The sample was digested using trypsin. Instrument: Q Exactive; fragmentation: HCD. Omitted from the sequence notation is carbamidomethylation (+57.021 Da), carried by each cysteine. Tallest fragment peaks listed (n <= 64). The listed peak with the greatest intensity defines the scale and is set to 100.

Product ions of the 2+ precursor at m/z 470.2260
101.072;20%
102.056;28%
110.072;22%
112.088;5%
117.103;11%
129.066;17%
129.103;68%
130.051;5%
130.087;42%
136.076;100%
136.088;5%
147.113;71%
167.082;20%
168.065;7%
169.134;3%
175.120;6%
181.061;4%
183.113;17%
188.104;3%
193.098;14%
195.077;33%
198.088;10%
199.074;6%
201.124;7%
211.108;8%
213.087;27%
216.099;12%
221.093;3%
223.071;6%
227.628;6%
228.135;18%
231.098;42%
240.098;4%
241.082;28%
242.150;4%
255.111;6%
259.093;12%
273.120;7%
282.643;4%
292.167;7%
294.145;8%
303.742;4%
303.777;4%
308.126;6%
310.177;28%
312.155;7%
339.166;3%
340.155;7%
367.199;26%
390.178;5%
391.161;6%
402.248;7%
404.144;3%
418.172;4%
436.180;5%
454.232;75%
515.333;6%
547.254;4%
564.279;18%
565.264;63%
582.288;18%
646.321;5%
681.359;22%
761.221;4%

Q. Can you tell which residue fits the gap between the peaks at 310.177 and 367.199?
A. The spacing of 57.022 matches glycine (G), whose residue mass is 57.021.

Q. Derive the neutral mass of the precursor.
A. (m/z − 1.00728) × 2 = 938.437 Da.

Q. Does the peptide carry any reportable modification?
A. No modifications to list.

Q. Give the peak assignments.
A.
147.113: y1+
310.177: y2+
367.199: y3+
454.232: y4+
582.288: y5+
681.359: y6+
259.093: b2+
129.103: y1-H2O+
130.087: y1-NH3+
292.167: y2-H2O+
564.279: y5-H2O+
565.264: y5-NH3+
282.643: y5-H2O++
241.082: b2-H2O+
340.155: b3-H2O+
102.056: a1+
231.098: a2+
188.104: internal-QS-CO
193.098: internal-GY-CO
198.088: internal-QS-H2O
216.099: internal-QS
221.093: internal-GY
228.135: internal-VQ
255.111: internal-QSG-H2O
273.120: internal-QSG
308.126: internal-SGY
101.072: imm(Q)
136.076: imm(Y)

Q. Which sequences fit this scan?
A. EEVQSGYK
Estimated confidence: 99%